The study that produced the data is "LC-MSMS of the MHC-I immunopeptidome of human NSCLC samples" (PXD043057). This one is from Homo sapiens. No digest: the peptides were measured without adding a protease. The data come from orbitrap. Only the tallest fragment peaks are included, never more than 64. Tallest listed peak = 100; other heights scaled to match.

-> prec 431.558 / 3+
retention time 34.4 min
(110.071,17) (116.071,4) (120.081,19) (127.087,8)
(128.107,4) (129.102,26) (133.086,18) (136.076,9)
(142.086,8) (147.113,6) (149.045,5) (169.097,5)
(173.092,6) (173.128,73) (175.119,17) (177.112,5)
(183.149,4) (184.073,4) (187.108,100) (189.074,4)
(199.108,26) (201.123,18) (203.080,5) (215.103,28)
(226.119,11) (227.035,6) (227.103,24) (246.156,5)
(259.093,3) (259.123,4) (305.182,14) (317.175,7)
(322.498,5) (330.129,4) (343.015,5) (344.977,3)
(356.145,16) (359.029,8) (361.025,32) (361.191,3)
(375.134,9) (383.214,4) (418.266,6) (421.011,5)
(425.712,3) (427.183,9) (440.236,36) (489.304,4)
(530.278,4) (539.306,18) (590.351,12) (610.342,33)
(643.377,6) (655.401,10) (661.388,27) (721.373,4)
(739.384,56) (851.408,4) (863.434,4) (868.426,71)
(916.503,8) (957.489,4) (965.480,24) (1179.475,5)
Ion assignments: y1+ +R at 175.119, y2+ +A at 246.156, y3+ +H at 383.214, y4+ +G at 440.236, y5+ +V at 539.306, y6+ +A at 610.342, y7+ +E at 739.384, y8+ +E at 868.426, y9+ +P at 965.480, y9+++ at 322.498, b2+ +DV at 215.103, y7-H2O+ at 721.373, y7-H2O++ at 361.191, y8-NH3+ at 851.408, y8-H2O++ at 425.712, a2+ at 187.108, internal-PE-CO at 199.108, internal-PE at 227.103, internal-EE at 259.093, internal-EEA at 330.129, internal-PEE at 356.145, internal-PEEA at 427.183, Imm-H at 110.071
ID: DVLPEEAVGHAR
Chance of being right: 0.99
Chemical formula: C55H89N17O19
Calculated monoisotopic mass: 1291.6521 Da
Share of listed intensity explained: 55%
Bonds covered: 10 of 11
Source protein: SAM and SH3 domain-containing protein 3 (SASH3, O75995)
Location: 230-241
Residues the ladder does not order: D1-V2